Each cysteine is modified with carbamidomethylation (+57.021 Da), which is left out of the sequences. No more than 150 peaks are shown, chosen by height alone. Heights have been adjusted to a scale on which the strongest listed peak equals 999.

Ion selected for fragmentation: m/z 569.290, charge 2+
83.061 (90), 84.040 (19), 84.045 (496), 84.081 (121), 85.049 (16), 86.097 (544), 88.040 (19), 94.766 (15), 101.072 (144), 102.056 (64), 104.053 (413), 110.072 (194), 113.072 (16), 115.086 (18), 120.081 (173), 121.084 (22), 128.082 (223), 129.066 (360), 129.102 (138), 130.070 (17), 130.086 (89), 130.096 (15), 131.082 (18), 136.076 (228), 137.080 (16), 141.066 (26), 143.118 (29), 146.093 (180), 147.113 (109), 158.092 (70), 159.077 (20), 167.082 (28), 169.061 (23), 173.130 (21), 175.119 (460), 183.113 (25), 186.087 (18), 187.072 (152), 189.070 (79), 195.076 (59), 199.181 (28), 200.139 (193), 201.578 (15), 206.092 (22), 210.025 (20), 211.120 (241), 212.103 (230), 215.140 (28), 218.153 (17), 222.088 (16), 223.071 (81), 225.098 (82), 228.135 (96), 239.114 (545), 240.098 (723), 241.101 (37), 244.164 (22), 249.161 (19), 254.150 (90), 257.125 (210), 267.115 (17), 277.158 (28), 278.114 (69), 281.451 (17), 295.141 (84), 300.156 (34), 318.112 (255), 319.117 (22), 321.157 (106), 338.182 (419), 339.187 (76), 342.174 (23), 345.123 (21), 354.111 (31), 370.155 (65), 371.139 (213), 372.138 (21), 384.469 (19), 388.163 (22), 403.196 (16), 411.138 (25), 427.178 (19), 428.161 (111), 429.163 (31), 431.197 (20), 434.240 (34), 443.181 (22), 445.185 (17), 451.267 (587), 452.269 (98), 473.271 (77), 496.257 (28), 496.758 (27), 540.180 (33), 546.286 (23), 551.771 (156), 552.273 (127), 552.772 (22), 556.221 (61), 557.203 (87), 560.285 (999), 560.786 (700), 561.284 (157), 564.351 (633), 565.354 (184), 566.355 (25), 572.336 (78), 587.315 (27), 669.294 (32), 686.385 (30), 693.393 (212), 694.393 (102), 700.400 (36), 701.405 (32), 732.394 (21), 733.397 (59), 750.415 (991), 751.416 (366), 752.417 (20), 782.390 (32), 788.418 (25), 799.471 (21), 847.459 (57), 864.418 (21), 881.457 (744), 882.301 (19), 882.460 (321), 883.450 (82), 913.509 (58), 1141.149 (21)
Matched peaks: 84.045 [imm E-H2O] | 85.049 [imm E-H2O isotope] | 86.097 [imm L/I] | 101.072 [a1] | 102.056 [imm E] | 104.053 [imm M] | 136.076 [imm Y] | 137.080 [imm Y isotope] | 158.092 [y1-NH3] | 159.077 [int. GE-CO] | 169.061 [int. GE-H2O] | 175.119 [y1] | 187.072 [int. GE] | 189.070 [int. MG] | 239.114 [b2-H2O] | 240.098 [b2-NH3] | 241.101 [b2-NH3 isotope] | 257.125 [b2] | 300.156 [int. GEI] | 318.112 [int. MGE] | 319.117 [int. MGE isotope] | 321.157 [y2-NH3] | 338.182 [y2] | 339.187 [y2 isotope] | 370.155 [b3-H2O] | 371.139 [b3-NH3] | 372.138 [b3-NH3 isotope] | 388.163 [b3] | 427.178 [b4-H2O] | 428.161 [b4-NH3] | 429.163 [b4-NH3 isotope] | 431.197 [int. MGEI] | 434.240 [y3-NH3] | 445.185 [b4] | 451.267 [y3] | 452.269 [y3 isotope] | 496.257 [y8-H2O++] | 496.758 [y8-H2O++ isotope] | 556.221 [b5-H2O] | 557.203 [b5-NH3] | 560.285 [precursor-H2O++] | 560.786 [precursor-H2O++ isotope] | 561.284 [precursor-H2O++ 2nd isotope] | 564.351 [y4] | 565.354 [y4 isotope] | 566.355 [y4 2nd isotope] | 693.393 [y5] | 694.393 [y5 isotope] | 750.415 [y6] | 751.416 [y6 isotope] | 752.417 [y6 2nd isotope] | 782.390 [b7-H2O] | 881.457 [y7] | 882.460 [y7 isotope]
Putative IDs:
* QQMGEILYR	99%
Modifications: none | Chemical formula: C49H80N14O15S | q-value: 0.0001 | Order not shown by the fragments: none

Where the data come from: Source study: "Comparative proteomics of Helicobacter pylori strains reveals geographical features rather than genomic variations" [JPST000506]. Experimental condition: organism: Helicobacter pylori. Digestion of the proteins employed trypsin.